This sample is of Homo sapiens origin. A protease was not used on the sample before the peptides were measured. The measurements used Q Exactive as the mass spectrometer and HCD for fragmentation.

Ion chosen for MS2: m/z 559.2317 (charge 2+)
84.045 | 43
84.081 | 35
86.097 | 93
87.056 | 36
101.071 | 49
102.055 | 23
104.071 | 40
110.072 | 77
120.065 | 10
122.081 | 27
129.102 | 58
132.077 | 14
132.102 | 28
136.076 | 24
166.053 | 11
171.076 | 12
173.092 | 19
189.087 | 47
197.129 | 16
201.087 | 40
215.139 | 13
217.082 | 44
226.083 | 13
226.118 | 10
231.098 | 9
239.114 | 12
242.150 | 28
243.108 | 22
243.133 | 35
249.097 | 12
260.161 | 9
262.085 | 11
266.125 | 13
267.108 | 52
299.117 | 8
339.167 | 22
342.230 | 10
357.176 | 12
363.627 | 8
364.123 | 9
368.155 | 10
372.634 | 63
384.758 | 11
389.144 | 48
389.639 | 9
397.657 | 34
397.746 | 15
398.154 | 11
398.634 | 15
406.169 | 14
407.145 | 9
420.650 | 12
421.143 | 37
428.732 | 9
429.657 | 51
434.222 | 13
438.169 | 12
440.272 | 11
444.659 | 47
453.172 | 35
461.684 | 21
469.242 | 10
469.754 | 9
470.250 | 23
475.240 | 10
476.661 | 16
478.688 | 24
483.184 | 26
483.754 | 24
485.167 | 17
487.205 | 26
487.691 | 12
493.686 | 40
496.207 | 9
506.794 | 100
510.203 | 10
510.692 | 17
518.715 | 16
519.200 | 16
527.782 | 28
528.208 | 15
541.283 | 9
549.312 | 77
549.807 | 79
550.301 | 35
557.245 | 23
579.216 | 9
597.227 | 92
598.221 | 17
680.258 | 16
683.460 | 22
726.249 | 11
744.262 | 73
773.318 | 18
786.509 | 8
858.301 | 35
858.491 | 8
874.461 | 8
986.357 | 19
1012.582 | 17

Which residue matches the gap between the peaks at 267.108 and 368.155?
The residue matching the gap of 101.047 is threonine (T), residue mass 101.048.

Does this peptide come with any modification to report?
Yes - oxidation on M6.

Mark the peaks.
ion	m/z
y1 +I	132.102
y2 +Q	260.161
b2 +HE	267.108
b3 +T	368.155
b4 +D	483.184
b5 +N	597.227
b5²⁺	299.117
b6 +M[Oxidation]	744.262
b6²⁺	372.634
b7 +N	858.301
b7²⁺	429.657
b8 +Q	986.357
b8²⁺	493.686
y2-H2O	242.150
y2-NH3	243.133
y3-NH3	357.176
b2-H2O	249.097
b5-H2O	579.216
b6-CH4SO	680.258
b6-H2O	726.249
b6-H2O²⁺	363.627
b6-NH3²⁺	364.123
b7-H2O²⁺	420.650
b7-NH3²⁺	421.143
b8-NH3²⁺	485.167
a2	239.114
E-H2O immonium	84.045
L/I immonium	86.097
N immonium	87.056
Q immonium	101.071
E immonium	102.055
H immonium	110.072

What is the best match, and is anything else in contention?
HETDNM[Oxidation]NQI
Match probability: 99%
Other candidates: none